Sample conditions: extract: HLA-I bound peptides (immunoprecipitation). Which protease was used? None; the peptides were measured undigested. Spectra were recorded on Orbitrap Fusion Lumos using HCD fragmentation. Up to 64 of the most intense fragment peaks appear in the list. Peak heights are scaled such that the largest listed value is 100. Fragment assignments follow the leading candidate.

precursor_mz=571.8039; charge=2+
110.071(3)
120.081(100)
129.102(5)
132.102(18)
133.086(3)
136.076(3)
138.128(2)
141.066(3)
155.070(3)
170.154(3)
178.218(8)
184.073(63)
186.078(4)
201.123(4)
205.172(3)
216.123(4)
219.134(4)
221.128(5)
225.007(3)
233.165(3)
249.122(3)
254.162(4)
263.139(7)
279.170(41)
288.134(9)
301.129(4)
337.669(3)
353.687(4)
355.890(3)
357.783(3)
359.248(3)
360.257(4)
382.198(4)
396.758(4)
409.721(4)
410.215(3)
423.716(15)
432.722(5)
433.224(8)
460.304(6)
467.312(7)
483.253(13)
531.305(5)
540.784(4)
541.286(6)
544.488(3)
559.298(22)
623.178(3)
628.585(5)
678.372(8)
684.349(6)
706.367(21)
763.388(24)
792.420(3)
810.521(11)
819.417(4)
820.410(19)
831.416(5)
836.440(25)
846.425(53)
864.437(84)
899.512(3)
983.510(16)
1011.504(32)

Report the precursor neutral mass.
Applying (m/z − 1.00728) × 2 yields 1141.593 Da.

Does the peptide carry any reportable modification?
No reportable modification.

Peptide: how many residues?
It contains 10 residues.

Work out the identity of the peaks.
120.081 -> immonium F, 132.102 -> y1, 221.128 -> internal TF-CO, 249.122 -> internal TF, 254.162 -> b2, 279.170 -> y2, 353.687 -> b6++, 382.198 -> b7++, 423.716 -> b8-H2O++, 432.722 -> b8++, 531.305 -> a5, 541.286 -> b5-H2O, 559.298 -> b5, 678.372 -> a6, 706.367 -> b6, 763.388 -> b7, 836.440 -> a8, 846.425 -> b8-H2O, 864.437 -> b8, 983.510 -> a9, 1011.504 -> b9

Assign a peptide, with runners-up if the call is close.
1. RPSFAFGTFL (0.99)